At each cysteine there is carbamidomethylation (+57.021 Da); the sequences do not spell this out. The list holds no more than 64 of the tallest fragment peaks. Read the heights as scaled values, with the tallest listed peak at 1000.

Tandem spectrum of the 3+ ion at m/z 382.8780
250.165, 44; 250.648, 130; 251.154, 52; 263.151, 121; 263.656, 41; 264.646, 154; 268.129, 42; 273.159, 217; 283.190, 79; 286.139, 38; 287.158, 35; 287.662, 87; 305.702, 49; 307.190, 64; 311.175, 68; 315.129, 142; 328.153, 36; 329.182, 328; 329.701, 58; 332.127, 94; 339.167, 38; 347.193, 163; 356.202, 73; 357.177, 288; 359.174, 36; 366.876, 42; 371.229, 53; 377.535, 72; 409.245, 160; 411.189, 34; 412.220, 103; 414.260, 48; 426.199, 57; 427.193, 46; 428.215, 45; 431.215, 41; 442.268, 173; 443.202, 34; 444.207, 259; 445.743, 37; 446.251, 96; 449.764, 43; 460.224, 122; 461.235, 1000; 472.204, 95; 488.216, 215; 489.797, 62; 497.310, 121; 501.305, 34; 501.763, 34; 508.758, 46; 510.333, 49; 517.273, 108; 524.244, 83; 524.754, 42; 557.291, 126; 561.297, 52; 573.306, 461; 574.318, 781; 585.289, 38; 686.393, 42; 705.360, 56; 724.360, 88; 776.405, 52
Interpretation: LKEAMLNEAK
Posterior probability: 99%
Calculated monoisotopic mass: 1145.6114 Da; Mass error: +0.6 ppm; Explained intensity: 63%; Bond coverage: 6 of 9; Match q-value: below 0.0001; Taxon: Myxococcus xanthus; Order not fixed by the main ion series: K2-E3, E8-K10
Fragment annotation: 287.158 b5++, 287.662 y5++, 315.129 int NEA, 329.182 y3-H2O, 332.127 int EAM, 339.167 int LNE-H2O, 347.193 y3, 357.177 int LNE, 359.174 int MLN, 371.229 b3, 428.215 int LNEA, 442.268 b4, 444.207 y4-NH3, 460.224 int KEAM, 461.235 y4, 488.216 int MLNE, 508.758 y9-NH3++, 517.273 y9++, 557.291 y5-NH3, 573.306 b5, 574.318 y5, 686.393 b6, 705.360 y6, 776.405 y7

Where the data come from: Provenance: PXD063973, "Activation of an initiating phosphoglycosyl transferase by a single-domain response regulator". Organism: Myxococcus xanthus DK 1622. Conditions of this sample: strain: DK1622 background; material: cells. Proteins were digested with trypsin. These are HCD spectra acquired on Orbitrap Exploris 480.